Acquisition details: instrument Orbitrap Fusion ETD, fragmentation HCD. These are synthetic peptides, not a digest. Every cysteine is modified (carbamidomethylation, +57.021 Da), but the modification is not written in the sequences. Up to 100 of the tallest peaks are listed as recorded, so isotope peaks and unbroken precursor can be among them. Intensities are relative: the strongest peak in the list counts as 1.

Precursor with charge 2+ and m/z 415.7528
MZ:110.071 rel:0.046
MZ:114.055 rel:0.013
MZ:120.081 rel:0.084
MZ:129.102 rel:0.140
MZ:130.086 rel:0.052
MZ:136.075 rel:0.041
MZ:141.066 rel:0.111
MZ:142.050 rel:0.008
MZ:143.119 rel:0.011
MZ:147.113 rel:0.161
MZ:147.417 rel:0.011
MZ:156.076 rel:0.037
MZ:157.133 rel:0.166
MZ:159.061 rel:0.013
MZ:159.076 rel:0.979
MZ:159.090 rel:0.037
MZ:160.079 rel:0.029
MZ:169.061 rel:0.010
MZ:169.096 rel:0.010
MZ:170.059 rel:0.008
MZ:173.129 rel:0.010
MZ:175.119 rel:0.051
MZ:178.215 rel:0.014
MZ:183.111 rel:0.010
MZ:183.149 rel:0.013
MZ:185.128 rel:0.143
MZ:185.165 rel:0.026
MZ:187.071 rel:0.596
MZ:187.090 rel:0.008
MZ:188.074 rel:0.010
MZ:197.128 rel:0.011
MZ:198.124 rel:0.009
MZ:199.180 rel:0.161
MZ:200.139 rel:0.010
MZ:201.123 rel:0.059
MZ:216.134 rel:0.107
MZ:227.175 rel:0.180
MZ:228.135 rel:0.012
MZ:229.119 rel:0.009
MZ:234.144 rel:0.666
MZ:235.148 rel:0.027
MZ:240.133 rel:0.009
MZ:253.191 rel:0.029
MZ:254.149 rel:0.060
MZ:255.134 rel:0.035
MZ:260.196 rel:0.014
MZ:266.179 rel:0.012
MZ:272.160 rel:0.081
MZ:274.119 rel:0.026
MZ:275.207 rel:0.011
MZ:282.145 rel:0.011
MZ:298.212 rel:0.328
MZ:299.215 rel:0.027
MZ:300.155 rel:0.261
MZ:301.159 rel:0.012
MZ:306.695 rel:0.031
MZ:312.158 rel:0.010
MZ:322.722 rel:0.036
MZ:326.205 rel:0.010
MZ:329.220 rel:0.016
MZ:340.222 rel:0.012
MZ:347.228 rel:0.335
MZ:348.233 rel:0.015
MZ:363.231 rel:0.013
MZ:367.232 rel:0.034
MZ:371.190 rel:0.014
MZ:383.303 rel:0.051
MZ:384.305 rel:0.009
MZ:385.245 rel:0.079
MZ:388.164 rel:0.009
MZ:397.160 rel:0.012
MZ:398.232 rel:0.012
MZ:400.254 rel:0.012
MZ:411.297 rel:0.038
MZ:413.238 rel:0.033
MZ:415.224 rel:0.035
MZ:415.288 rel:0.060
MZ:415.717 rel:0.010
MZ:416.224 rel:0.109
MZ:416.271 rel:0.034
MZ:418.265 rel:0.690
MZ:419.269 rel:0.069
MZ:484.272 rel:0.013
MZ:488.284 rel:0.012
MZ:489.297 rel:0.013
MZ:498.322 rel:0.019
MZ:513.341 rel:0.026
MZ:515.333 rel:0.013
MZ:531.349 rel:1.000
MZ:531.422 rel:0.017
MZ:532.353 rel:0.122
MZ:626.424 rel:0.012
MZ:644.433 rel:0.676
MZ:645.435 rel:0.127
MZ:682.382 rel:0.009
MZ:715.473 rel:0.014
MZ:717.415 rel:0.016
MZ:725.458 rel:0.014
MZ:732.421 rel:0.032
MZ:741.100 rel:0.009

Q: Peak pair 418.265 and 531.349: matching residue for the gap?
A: Difference 113.084, in line with leucine or isoleucine (L/I) (residue mass 113.084).

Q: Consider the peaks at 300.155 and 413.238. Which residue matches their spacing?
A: The step is 113.083; leucine or isoleucine (L/I) has residue mass 113.084 and matches it.

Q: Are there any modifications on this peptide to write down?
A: The answer is no.

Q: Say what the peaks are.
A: 531.35 (y5), 418.27 (y4), 234.14 (y2), 347.23 (y3), 298.21 (internal IAL), 300.16 (b3), 157.13 (internal IA-CO), 147.11 (y1), 185.13 (internal IA), 129.10 (y1-H2O), 532.35 (y5 isotope), 216.13 (y2-H2O), 272.16 (a3), 385.25 (a4), 419.27 (y4 isotope), 201.12 (y4-NH3(2+)), 130.09 (y1-NH3), 413.24 (b4), 235.15 (y2 isotope), 299.22 (internal IAL isotope), 513.34 (y5-H2O), 329.22 (y3-H2O), 348.23 (y3 isotope), 484.27 (b5), 301.16 (b3 isotope), 266.18 (y5(2+)), 400.25 (y4-H2O), 282.15 (b3-H2O)

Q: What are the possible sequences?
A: {"EAVIALSK": "99%"}

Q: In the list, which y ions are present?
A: y1, y2, y3, y4 and y5.

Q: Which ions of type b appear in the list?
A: b3, b4 and b5.

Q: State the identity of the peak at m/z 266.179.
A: That's y5(2+) at m/z 266.179, in other words the last 5 residues (IALSK), charge 2+.